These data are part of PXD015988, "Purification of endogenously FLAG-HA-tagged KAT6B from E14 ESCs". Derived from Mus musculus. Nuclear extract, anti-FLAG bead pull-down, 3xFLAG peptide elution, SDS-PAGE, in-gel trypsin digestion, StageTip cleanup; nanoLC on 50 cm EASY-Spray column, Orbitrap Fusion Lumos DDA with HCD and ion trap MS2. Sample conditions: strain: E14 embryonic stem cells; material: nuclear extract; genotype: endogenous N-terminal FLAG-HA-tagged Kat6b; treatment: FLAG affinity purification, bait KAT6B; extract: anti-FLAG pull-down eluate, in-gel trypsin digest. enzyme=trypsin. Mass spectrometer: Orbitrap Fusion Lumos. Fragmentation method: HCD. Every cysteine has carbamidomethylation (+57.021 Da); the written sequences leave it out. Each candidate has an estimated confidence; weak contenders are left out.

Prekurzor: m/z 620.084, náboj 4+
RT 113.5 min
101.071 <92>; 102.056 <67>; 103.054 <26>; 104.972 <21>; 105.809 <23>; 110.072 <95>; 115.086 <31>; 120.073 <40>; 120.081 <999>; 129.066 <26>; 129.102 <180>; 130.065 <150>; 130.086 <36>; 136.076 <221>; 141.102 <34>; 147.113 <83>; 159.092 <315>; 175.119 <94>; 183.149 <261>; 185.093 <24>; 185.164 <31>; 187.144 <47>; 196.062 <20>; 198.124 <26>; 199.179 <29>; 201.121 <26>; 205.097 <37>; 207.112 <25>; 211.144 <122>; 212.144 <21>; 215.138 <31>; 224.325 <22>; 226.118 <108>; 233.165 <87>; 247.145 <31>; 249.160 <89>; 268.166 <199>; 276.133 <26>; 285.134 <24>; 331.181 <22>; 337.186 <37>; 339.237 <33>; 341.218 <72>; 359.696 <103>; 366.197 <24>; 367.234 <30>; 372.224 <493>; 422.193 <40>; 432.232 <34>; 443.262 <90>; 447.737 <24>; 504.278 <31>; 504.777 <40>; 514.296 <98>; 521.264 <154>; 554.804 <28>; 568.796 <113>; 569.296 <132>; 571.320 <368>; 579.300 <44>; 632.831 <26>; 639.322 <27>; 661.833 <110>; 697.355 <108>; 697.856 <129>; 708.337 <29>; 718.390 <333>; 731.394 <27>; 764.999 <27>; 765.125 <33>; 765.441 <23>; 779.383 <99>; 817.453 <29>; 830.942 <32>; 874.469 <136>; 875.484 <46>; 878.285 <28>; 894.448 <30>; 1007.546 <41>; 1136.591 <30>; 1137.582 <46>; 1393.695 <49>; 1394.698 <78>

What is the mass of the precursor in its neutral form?
2476.307 Da, where the mass equals 4 times (m/z − 1.00728).

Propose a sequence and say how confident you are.
FHHVPLYLEWAPIGVFGAAPQK
Confidence: high, 99%

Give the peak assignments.
101.07 is imm. Q | 102.06 is imm. E | 110.07 is imm. H | 120.08 is imm. F | 129.07 is int(GA) | 129.10 is y1-18 | 130.09 is y1-17 | 136.08 is imm. Y | 147.11 is y1 | 159.09 is imm. W | 183.15 is int(PL-28) | 198.12 is int(PQ-28) | 205.10 is int(FG) | 211.14 is int(PL) | 226.12 is int(PQ) | 247.15 is int(VF) | 268.17 is int(PIG) | 276.13 is int(FGA) | 285.13 is b2 | 359.70 is y7^2 | 366.20 is b6^2 | 367.23 is int(PIGV) | 372.22 is y3 | 422.19 is b3 | 443.26 is y4 | 447.74 is b7^2 | 504.28 is b8^2 | 514.30 is y5 | 521.26 is b4 | 568.80 is b9^2 | 569.30 is b9^2+i | 571.32 is y6 | 661.83 is b10^2 | 697.36 is b11^2 | 697.86 is b11^2+i | 718.39 is y7 | 731.39 is b6 | 817.45 is y8 | 830.94 is b14^2 | 874.47 is y9 | 894.45 is b7 | 1007.55 is b8 | 1136.59 is b9 | 1393.70 is b11 | 1394.70 is b11+i

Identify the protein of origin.
Probable RNA-binding protein 19 (Rbm19, Q8R3C6), residues 644 to 665.

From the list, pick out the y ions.
y1, y3, y4, y5, y6, y7, y8 and y9.